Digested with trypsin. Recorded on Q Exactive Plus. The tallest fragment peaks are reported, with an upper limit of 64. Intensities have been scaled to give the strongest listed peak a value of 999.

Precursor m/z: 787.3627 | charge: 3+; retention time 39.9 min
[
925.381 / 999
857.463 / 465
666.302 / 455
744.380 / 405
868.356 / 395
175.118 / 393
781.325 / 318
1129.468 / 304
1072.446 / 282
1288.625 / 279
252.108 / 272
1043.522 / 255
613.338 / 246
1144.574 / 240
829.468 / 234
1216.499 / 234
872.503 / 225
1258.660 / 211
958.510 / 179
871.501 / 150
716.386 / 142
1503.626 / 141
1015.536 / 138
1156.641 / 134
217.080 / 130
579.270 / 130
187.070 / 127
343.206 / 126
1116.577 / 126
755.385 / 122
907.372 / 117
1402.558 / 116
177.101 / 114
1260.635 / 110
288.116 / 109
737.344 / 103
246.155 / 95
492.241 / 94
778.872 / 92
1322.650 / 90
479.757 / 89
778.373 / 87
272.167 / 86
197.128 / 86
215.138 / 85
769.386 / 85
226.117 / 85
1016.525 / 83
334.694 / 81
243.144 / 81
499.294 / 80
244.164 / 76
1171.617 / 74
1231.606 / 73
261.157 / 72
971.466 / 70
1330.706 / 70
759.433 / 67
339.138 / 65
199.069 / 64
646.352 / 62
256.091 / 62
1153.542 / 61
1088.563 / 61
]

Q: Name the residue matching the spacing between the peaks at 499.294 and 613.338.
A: The distance between the peaks is 114.044, which fits the residue mass of asparagine (N), 114.043.

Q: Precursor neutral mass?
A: Taking the proton mass 1.00728 off the m/z and then multiplying by 3 gives 2359.066 Da.

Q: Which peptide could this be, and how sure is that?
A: TRLQNMITGESGFGSDSSSTER
Reliability: almost certain
Also possible: -

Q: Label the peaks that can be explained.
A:
  175.12 y1
  187.07 int GE
  197.13 int IT-H2O
  199.07 int ES-H2O
  215.14 int IT
  217.08 int ES
  288.12 int TGE
  479.76 b8(2+)
  492.24 y4
  499.29 b4
  579.27 y5
  613.34 b5
  666.30 y6
  716.39 a6
  744.38 b6
  781.33 y7
  829.47 a7
  857.46 b7
  868.36 y8
  907.37 y9-H2O
  925.38 y9
  958.51 b8
  1015.54 b9
  1072.45 y10
  1116.58 a10
  1129.47 y11
  1144.57 b10
  1216.50 y12
  1231.61 b11
  1260.64 a12
  1288.63 b12
  1402.56 y14
  1503.63 y15

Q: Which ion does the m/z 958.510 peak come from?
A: m/z 958.510 represents b8, namely the first 8 residues (TRLQNMIT), charge 1+.

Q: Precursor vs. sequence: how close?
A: A theoretical m/z of 787.3643 puts the error at -2.0 ppm.